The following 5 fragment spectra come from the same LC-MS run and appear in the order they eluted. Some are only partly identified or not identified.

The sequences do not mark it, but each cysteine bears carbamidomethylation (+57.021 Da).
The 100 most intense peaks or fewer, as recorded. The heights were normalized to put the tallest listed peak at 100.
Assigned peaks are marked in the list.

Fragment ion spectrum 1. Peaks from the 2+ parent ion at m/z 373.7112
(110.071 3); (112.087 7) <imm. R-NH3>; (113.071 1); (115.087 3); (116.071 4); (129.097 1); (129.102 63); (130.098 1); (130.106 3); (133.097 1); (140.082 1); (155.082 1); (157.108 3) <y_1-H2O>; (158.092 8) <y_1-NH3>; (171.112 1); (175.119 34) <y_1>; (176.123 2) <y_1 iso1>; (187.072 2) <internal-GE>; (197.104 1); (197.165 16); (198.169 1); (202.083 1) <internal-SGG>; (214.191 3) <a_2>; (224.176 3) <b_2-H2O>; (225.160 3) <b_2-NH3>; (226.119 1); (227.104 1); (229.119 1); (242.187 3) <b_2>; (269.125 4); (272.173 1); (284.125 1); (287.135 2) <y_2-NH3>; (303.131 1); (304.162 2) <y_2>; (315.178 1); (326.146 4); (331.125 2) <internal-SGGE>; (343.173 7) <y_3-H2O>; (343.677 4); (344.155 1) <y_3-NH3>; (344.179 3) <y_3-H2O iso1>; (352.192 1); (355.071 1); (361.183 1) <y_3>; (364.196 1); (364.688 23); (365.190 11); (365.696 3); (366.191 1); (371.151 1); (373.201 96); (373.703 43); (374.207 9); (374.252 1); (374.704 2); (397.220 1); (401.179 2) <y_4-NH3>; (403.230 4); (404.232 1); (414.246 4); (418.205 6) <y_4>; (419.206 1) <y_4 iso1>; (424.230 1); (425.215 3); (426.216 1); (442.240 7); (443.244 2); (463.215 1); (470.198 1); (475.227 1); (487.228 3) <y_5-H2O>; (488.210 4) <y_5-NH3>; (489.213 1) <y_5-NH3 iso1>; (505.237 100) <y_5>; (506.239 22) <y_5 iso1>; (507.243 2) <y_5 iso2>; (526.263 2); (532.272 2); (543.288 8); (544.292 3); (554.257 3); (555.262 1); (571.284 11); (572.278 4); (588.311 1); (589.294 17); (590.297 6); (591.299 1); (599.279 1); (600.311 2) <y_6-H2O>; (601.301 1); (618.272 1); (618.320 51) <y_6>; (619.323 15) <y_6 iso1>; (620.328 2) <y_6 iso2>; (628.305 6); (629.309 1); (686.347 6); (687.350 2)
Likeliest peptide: KISGGER (98%)

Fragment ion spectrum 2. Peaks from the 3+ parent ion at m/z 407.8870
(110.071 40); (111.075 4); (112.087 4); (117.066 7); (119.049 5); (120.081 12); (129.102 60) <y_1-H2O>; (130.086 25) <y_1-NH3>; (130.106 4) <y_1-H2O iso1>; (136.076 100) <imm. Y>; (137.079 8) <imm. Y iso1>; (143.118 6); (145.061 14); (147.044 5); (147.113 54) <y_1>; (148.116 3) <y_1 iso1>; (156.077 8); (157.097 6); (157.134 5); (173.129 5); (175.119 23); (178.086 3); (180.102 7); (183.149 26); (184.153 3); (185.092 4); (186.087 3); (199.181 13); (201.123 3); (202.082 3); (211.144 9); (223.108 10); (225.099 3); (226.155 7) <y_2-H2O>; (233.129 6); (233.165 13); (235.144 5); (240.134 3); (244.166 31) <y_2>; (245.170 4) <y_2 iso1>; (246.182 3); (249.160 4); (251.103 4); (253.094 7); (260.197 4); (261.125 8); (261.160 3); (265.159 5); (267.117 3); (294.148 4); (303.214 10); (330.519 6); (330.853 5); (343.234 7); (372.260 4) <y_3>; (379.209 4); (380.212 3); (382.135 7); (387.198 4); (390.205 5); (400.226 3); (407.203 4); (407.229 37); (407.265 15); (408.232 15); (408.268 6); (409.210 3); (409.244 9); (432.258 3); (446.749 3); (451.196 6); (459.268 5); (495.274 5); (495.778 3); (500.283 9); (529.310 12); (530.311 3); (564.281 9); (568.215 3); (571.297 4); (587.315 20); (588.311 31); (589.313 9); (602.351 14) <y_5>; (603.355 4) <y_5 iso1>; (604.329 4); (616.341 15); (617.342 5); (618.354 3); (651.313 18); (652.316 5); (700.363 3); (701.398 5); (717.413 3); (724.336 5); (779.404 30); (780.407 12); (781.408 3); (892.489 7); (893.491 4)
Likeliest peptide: YGVNSVTEKPK (90%)

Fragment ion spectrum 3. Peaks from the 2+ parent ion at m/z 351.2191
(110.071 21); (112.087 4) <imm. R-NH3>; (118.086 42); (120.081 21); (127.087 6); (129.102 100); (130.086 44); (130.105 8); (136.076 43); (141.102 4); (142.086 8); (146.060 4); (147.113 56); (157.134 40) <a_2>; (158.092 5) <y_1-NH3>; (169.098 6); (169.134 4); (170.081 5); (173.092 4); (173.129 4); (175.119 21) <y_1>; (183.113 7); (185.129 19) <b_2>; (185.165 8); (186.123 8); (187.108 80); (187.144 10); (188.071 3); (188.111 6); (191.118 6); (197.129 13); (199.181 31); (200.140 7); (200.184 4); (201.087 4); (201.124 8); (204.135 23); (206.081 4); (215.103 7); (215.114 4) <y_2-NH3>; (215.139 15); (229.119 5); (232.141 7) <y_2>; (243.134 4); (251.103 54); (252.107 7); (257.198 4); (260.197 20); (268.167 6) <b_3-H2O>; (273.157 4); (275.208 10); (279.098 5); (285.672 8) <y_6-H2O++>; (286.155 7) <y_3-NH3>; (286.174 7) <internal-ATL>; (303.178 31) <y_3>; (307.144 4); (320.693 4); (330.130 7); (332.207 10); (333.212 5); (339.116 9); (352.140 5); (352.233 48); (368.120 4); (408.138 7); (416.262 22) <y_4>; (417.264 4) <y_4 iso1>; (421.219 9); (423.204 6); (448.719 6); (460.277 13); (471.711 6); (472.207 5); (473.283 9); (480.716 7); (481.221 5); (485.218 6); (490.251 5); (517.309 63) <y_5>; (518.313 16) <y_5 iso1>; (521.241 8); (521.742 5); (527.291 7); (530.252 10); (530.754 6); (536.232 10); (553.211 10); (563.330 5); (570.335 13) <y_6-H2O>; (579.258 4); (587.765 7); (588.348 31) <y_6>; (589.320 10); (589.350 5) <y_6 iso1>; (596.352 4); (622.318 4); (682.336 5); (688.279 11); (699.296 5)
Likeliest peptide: LATLAGR (95%)

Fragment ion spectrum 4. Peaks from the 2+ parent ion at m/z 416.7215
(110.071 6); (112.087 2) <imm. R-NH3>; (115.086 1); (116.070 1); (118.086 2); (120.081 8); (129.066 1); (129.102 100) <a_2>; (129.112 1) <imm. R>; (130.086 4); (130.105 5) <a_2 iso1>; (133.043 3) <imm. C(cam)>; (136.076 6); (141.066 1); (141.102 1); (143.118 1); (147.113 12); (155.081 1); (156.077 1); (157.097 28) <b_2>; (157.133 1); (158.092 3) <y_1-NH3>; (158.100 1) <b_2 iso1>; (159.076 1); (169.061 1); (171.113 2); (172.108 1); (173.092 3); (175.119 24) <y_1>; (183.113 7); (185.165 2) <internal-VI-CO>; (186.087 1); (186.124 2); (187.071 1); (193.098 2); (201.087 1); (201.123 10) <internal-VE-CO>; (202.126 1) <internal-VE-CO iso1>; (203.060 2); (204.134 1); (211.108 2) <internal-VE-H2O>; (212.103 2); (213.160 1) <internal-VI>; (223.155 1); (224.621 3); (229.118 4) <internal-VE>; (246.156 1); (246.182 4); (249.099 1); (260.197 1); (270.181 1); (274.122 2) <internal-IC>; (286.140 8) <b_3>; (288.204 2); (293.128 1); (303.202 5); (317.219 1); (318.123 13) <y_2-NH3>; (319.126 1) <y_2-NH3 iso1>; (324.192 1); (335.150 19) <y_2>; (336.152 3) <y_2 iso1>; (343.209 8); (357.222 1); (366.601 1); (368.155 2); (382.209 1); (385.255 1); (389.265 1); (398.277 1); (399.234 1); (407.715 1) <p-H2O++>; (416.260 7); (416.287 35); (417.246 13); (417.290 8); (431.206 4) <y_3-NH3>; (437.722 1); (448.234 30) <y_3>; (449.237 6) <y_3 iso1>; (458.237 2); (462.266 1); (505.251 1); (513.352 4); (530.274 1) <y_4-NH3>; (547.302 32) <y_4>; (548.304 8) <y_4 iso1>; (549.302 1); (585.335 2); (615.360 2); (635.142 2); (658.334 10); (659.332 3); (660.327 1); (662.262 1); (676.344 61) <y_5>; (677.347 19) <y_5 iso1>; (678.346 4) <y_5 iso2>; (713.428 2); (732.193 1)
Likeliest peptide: GVEVICR (80%) / other (20%)

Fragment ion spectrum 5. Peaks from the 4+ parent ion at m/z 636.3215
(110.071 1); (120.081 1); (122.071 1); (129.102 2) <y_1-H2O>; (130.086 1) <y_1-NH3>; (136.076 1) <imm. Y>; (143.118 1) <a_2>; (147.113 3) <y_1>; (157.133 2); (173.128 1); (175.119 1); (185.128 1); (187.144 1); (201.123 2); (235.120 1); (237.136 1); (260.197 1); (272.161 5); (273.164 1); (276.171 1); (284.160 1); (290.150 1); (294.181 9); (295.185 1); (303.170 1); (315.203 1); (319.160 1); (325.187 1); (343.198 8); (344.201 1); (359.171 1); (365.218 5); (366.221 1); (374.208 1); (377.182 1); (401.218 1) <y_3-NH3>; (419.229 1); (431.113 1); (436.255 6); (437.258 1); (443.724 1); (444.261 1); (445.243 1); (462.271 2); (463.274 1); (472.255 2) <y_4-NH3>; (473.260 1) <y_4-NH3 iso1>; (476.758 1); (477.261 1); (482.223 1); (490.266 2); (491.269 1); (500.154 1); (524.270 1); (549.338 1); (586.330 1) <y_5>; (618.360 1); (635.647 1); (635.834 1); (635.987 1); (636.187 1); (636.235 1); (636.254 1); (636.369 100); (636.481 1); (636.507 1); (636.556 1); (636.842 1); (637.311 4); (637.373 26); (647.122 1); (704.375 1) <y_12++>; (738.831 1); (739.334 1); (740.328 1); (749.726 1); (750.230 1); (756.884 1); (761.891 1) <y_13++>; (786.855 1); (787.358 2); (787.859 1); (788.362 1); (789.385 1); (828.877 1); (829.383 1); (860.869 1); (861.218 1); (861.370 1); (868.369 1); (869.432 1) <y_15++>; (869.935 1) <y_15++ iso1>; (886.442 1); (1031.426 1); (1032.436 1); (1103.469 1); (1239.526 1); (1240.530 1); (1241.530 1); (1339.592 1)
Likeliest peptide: VAYTLEQNTDQTRPQPNPADRK (90%)
Likely interfering peptide: ALM[Oxidation]PHVHAYEEQYGDK/3 at m/z 635.29, with 185.128: b_2 | 319.160: y_3 | 482.223: y_4 | 868.369: y_7 | 1031.426: y_8 | 1239.526: y_10

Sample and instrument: Protease: trypsin. The instrument was Orbitrap Exploris 480, and the fragmentation method was HCD.